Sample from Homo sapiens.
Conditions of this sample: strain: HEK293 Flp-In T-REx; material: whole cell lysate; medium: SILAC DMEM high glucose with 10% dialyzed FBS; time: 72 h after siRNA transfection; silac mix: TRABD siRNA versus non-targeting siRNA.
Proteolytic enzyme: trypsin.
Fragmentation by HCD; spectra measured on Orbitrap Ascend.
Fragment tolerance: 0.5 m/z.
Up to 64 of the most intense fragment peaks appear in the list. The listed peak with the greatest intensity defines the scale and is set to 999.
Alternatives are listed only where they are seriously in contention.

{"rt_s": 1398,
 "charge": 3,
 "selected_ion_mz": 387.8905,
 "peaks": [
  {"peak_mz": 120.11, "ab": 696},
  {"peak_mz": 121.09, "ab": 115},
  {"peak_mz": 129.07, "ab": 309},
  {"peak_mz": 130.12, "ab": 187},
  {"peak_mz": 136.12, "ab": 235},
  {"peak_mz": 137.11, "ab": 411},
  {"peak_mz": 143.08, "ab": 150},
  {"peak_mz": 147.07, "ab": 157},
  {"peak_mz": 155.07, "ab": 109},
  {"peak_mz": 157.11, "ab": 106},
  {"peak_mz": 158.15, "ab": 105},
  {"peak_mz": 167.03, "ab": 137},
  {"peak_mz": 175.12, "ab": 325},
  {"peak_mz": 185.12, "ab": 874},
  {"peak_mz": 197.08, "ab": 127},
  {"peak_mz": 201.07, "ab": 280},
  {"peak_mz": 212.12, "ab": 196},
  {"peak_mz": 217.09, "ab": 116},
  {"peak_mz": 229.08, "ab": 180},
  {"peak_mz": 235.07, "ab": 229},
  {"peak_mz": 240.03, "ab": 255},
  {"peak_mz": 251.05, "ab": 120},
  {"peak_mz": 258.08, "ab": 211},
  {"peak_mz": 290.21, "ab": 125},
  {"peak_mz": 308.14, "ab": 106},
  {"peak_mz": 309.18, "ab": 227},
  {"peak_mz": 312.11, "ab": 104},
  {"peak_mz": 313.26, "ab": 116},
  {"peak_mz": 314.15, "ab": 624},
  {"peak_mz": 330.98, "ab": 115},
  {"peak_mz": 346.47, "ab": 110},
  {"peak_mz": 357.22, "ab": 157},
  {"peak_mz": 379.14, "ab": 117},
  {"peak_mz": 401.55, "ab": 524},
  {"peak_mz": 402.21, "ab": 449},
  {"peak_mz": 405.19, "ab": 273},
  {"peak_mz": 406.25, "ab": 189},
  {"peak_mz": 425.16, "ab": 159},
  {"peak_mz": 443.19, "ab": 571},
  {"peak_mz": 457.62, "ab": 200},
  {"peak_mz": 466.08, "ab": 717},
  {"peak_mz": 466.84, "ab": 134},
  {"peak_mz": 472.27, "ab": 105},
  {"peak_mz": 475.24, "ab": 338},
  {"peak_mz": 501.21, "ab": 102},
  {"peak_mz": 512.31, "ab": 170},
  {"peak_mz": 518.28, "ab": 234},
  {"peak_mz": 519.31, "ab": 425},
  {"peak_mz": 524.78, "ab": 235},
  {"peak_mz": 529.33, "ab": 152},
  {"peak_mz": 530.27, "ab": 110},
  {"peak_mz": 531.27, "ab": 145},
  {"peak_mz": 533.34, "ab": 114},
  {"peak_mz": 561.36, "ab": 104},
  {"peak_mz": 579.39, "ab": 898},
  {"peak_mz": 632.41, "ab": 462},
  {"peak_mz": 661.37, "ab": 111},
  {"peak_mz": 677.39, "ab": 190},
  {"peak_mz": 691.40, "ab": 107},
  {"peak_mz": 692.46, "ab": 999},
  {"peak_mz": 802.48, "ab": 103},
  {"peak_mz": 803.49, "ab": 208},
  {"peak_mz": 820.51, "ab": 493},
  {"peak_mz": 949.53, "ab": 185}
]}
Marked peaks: y1 at 185.12; y2 at 314.15; y3 at 443.19; y4 at 579.39; y4²⁺ at 290.21; y5 at 692.46; y6 at 820.51; y7 at 949.53; y7²⁺ at 475.24; y8²⁺ at 524.78; y4-H2O at 561.36; y6-H2O at 802.48; y6-NH3 at 803.49
Call: LVEQLK[+8.0142]EER[+10.0083], probability 99%
Chemical formula: C37[13C]12H86N8[15N]6O17
Mass error: -2.0 ppm
Intensity explained: 35%
Bond coverage: 8 of 8
Protein: Luc7-like protein 3 (LUC7L3, O95232)
Position in protein: 161-169
Taxon: Homo sapiens
Order not fixed by the main ion series: none